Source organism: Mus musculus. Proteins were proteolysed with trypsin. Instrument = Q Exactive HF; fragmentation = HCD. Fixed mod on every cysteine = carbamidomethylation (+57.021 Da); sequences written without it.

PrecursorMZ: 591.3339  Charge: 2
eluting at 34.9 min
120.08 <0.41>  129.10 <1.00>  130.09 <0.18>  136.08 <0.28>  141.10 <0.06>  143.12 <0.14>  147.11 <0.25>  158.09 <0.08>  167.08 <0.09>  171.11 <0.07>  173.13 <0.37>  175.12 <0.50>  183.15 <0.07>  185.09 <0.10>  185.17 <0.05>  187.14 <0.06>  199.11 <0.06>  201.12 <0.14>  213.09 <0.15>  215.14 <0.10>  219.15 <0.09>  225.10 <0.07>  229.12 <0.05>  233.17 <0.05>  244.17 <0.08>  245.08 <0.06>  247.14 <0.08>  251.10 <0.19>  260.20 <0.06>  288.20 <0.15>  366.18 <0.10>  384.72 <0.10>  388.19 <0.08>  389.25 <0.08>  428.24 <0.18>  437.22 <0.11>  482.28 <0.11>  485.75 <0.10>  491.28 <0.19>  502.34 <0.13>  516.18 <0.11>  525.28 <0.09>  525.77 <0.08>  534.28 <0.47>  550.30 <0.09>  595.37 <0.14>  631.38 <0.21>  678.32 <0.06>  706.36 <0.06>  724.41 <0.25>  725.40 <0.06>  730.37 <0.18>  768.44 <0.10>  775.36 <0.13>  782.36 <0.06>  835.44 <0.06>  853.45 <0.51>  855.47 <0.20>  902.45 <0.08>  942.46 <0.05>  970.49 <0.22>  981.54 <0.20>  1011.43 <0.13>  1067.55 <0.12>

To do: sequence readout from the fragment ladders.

The 2+ precursor at m/z 591.3339 corresponds to a neutral mass of 1180.653 Da.

y series, read from the C-terminus, beginning at water plus a proton (19.018):
y1 175.12: +156.10 = R
y2 288.20: +113.08 = L/I
y4 482.28: +194.08 = a mass that would fit G + H
y5 595.37: +113.09 = L/I
y6 724.41: +129.04 = E
y7 853.45: +129.04 = E
y8 981.54: +128.09 = K
Last y -> MH+ (whole peptide): 200.12 = a mass that would fit L/I + S, or T + V

From these steps alone: <200.12>KEEL<194.08>LR. L is written for L/I.

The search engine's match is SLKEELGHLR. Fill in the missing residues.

The gap of 200.12 is SL, calculated 200.116.
The gap of 194.08 is GH, calculated 194.080.
Calculated mass 1180.656 Da; observed 1180.653 Da.

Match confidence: firm
Peak annotations: y7+ (853.45), y1+ (175.12), a2+ (173.13), y6+ (724.41), y8+ (981.54), y8++ (491.28), y2+ (288.20), y5+ (595.37), b2+ (201.12), y4+ (482.28), y1-NH3+ (158.09), y7-H2O+ (835.44)